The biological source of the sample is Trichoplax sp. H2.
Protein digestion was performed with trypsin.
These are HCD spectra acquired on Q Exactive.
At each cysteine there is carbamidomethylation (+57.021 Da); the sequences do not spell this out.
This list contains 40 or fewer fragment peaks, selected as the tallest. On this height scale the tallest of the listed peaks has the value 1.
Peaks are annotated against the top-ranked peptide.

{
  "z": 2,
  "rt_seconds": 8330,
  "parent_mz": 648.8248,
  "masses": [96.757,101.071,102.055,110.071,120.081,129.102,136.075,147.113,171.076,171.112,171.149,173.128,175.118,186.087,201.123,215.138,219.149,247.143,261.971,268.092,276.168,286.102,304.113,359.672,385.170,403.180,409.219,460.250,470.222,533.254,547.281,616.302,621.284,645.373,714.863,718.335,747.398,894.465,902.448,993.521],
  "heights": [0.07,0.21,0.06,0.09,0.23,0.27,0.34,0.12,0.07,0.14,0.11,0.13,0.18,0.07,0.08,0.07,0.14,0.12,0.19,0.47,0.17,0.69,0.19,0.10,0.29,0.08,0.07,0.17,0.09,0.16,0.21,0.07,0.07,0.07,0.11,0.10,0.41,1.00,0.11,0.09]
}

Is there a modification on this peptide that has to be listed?
Nope.

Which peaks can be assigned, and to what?
- y1, 175.118
- y4, 460.250
- y5, 547.281
- y7, 747.398
- y8, 894.465
- b3, 304.113
- b4, 403.180
- b3-H2O, 286.102
- b4-H2O, 385.170
- TV-CO internal, 173.128
- TV internal, 201.123
- VF-CO internal, 219.149
- VF internal, 247.143
- imm. F, 120.081

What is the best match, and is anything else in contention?
DSTVFVTSPTSR, firm

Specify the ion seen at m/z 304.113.
Peak at m/z 304.113, assigned b3: the first 3 residues (DST), charge 1+.

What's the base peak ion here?
The signal at m/z 894.465 corresponds to y8, namely the last 8 residues (FVTSPTSR), charge 1+.